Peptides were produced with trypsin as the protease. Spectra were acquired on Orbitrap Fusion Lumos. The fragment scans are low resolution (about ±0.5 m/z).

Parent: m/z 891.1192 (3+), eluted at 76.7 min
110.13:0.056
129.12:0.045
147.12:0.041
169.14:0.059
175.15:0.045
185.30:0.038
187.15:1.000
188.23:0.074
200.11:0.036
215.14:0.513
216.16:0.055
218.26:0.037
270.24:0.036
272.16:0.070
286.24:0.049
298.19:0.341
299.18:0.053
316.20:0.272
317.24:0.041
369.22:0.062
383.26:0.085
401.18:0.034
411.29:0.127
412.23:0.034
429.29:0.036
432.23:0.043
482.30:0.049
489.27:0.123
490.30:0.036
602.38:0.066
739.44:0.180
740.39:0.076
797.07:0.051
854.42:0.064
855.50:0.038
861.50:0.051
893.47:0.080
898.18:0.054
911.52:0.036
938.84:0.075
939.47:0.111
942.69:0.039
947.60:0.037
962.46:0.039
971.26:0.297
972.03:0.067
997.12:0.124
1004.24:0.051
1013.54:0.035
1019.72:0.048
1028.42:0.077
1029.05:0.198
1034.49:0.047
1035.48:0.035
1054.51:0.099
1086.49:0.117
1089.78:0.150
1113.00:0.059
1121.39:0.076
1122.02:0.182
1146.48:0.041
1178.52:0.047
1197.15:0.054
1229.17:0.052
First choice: TLTIADNGVGM(+31.99)NRDDVIDHLGTIAK [80%]
Precursor neutral mass: 2670.336 Da
Peaks accounted for:
  110.13 immonium H
  129.12 y1-H2O
  147.12 y1
  187.15 a2
  200.11 y2-H2O
  215.14 b2
  218.26 y2
  298.19 b3-H2O
  316.20 b3
  411.29 b4-H2O
  412.23 b4-H2O+i
  429.29 b4
  432.23 y4
  482.30 b5-H2O
  489.27 y5
  490.30 y5+i
  602.38 y6
  739.44 y7
  740.39 y7+i
  854.42 y8
  855.50 y8+i
  1029.05 y19²⁺
  1086.49 y20²⁺
  1122.02 y21²⁺
  1178.52 y22²⁺
  1229.17 y23²⁺